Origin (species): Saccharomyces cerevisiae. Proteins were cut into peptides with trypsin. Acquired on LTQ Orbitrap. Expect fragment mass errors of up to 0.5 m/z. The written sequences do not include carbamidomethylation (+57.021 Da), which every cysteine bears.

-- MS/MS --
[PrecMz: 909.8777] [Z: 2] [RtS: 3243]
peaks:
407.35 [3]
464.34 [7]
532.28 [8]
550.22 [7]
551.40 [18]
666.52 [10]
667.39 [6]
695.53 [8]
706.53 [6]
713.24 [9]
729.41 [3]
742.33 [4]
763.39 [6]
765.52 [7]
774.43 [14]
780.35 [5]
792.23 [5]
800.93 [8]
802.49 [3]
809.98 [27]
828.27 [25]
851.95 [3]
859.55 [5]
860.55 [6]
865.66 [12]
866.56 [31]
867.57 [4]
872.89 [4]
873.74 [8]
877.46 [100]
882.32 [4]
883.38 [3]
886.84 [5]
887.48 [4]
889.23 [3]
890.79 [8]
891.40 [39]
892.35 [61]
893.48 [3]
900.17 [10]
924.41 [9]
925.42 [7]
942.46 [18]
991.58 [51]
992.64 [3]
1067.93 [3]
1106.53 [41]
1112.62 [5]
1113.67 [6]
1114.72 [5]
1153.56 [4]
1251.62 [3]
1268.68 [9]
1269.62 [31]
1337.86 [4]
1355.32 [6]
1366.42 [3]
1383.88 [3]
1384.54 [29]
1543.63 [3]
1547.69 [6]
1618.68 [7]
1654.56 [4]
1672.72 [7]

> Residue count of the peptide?
A total of 16 residues.

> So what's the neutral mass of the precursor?
First m/z − 1.00728, then × 2: 1817.741 Da.

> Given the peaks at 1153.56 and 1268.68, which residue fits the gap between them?
Gap of 115.12 observed, consistent with residue mass 115.03 for aspartate (D).

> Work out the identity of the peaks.
464.34 -> y4 | 551.40 -> y5 | 666.52 -> y6 | 780.35 -> y7 | 877.46 -> y8 | 991.58 -> y9 | 1106.53 -> y10 | 1269.62 -> y11 | 1384.54 -> y12 | 1547.69 -> y13 | 774.43 -> y13 2+ | 1618.68 -> y14 | 809.98 -> y14 2+ | 550.22 -> b5 | 713.24 -> b6 | 828.27 -> b7 | 942.46 -> b8 | 1153.56 -> b10 | 1268.68 -> b11 | 1543.63 -> b14 | 1672.72 -> b15 | 763.39 -> y7-NH3 | 859.55 -> y8-H2O | 800.93 -> y14-H2O 2+ | 532.28 -> b5-H2O | 695.53 -> b6-H2O | 924.41 -> b8-H2O | 992.64 -> y9 13C

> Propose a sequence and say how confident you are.
  VTAYDYDNPNDSGMEK (99%)

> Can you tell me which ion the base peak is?
The m/z 877.46 peak is y8, meaning the last 8 residues (PNDSGMEK), charge 1+.